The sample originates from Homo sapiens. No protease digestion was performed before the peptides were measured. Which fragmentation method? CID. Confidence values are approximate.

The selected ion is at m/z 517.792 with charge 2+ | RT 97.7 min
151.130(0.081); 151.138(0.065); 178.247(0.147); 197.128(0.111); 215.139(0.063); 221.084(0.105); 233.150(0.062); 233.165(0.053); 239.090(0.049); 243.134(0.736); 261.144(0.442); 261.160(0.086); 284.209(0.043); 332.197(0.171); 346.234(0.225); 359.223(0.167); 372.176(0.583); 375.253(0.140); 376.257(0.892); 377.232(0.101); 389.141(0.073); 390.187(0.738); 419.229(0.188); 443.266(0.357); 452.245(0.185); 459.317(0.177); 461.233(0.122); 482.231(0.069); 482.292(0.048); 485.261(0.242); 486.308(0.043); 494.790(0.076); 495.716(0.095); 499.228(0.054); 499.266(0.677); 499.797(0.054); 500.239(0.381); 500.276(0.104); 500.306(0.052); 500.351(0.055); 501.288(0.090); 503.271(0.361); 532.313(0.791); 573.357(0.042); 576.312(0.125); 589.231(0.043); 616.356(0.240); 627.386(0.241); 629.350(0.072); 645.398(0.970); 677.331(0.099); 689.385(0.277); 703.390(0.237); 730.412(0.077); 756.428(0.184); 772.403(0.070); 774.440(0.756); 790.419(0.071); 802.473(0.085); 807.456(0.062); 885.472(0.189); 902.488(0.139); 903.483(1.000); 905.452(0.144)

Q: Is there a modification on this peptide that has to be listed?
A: Negative.

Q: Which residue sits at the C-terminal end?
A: L/I = leucine or isoleucine.

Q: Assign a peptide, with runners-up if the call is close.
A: FLASILEEL
Estimated confidence: confident
Alternatives: none found

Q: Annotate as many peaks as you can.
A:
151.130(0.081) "unassigned"; 151.138(0.065) "unassigned"; 178.247(0.147) "unassigned"; 197.128(0.111) "unassigned"; 215.139(0.063) "unassigned"; 221.084(0.105) "unassigned"; 233.150(0.062) "unassigned"; 233.165(0.053) "a2"; 239.090(0.049) "unassigned"; 243.134(0.736) "y2-H2O"; 261.144(0.442) "y2"; 261.160(0.086) "b2"; 284.209(0.043) "unassigned"; 332.197(0.171) "b3"; 346.234(0.225) "unassigned"; 359.223(0.167) "unassigned"; 372.176(0.583) "y3-H2O"; 375.253(0.140) "unassigned"; 376.257(0.892) "unassigned"; 377.232(0.101) "unassigned"; 389.141(0.073) "unassigned"; 390.187(0.738) "y3"; 419.229(0.188) "b4"; 443.266(0.357) "unassigned"; 452.245(0.185) "unassigned"; 459.317(0.177) "unassigned"; 461.233(0.122) "unassigned"; 482.231(0.069) "unassigned"; 482.292(0.048) "unassigned"; 485.261(0.242) "y4-H2O"; 486.308(0.043) "unassigned"; 494.790(0.076) "unassigned"; 495.716(0.095) "unassigned"; 499.228(0.054) "unassigned"; 499.266(0.677) "unassigned"; 499.797(0.054) "unassigned"; 500.239(0.381) "unassigned"; 500.276(0.104) "unassigned"; 500.306(0.052) "unassigned"; 500.351(0.055) "unassigned"; 501.288(0.090) "unassigned"; 503.271(0.361) "y4"; 532.313(0.791) "b5"; 573.357(0.042) "unassigned"; 576.312(0.125) "unassigned"; 589.231(0.043) "unassigned"; 616.356(0.240) "y5"; 627.386(0.241) "b6-H2O"; 629.350(0.072) "unassigned"; 645.398(0.970) "b6"; 677.331(0.099) "unassigned"; 689.385(0.277) "unassigned"; 703.390(0.237) "y6"; 730.412(0.077) "unassigned"; 756.428(0.184) "b7-H2O"; 772.403(0.070) "unassigned"; 774.440(0.756) "b7"; 790.419(0.071) "unassigned"; 802.473(0.085) "unassigned"; 807.456(0.062) "unassigned"; 885.472(0.189) "b8-H2O"; 902.488(0.139) "unassigned"; 903.483(1.000) "b8"; 905.452(0.144) "unassigned"

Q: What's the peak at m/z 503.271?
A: Ion y4 is the peak at m/z 503.271: the last 4 residues (LEEL), charge 1+.